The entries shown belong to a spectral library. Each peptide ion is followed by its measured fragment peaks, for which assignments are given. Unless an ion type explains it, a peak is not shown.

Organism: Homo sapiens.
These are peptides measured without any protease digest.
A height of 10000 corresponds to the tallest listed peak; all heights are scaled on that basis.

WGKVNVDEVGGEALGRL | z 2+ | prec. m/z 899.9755
159.092;3688 = Imm-W
186.124;4539 = internal GK
214.118;1473 = internal VN
244.110;1055 = b2
286.139;891 = internal EVG
313.187;989 = internal VNV
345.224;1569 = y3
355.176;4730 = b3-NH3
372.203;3399 = b3
443.276;1021 = a4
453.260;2778 = b4-H2O
471.271;5502 = b4
529.345;2241 = y5
568.289;1584 = b5-NH3
585.317;1234 = b5
684.384;1252 = b6
715.413;1055 = y7
772.431;5756 = y8
778.428;869 = y15++
871.501;3685 = y9
982.531;951 = y10-H2O
1000.542;5813 = y10
1115.572;8242 = y11
1214.640;3820 = y12
1311.656;1198 = y13-NH3
1328.682;10000 = y13
1427.749;6397 = y14
Chance of being right: 99%